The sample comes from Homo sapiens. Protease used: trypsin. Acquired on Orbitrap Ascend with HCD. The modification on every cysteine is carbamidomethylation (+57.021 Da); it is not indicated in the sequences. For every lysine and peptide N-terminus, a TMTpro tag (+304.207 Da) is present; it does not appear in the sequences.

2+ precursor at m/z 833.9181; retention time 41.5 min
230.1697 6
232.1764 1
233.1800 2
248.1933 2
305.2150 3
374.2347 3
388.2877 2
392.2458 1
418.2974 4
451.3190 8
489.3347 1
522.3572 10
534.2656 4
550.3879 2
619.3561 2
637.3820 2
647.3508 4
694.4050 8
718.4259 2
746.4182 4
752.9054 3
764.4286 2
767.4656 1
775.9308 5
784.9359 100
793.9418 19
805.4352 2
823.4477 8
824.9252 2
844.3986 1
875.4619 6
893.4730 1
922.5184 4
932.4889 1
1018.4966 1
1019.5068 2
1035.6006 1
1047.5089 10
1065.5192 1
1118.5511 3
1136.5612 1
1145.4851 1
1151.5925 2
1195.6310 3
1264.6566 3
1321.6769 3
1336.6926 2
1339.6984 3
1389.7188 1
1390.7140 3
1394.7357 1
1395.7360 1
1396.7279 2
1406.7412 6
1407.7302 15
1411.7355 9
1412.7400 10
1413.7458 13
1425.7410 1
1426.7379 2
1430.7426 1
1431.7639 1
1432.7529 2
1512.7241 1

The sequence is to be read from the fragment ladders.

The precursor ion (m/z 833.9181, charge 2+) has a neutral mass of 1665.822 Da.

The y ions, taken from the C-terminus, build up from water plus a proton (19.018):
y1 451.3190: +432.3012 = K(+304.21)
y2 522.3572: +71.0382 = A
y3 637.3820: +115.0248 = D
y4 694.4050: +57.0230 = G
y5 823.4477: +129.0427 = E
y6 922.5184: +99.0707 = V
y7 1035.6006: +113.0822 = L/I
y8 1195.6310: +160.0304 = C(+57.02)
Mass difference, last y ion to MH+: 471.20 = S(+79.97) with the terminal +304.21

b series, read from the N-terminus, starting from a proton (1.007):
b ion 844.3986: +843.3913 = a gap that this step does not resolve
b ion 1145.4851: +301.0865 = a gap (could be D + W, in either order)
Difference between MH+ less water and the last b ion: 503.33 = a gap (could be A + K(+304.21), in either order)

The matched peptide reads S[+79.9663]CLVEGDAK and has a calculated mass of 1665.829 Da. Telling L from I takes more than these masses.

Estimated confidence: 0.99
Identified fragments: 305.22 = tag ion | 451.32 = y1 | 522.36 = y2 | 534.27 = b2-H3PO4 | 637.38 = y3 | 647.35 = b3-H3PO4 | 694.41 = y4 | 746.42 = b4-H3PO4 | 784.94 = prec-H3PO4²⁺ | 805.44 = y5-H2O | 823.45 = y5 | 844.40 = b4 | 875.46 = b5-H3PO4 | 922.52 = y6 | 932.49 = b6-H3PO4 | 1035.60 = y7 | 1047.51 = b7-H3PO4 | 1118.55 = b8-H3PO4 | 1145.49 = b7 | 1195.63 = y8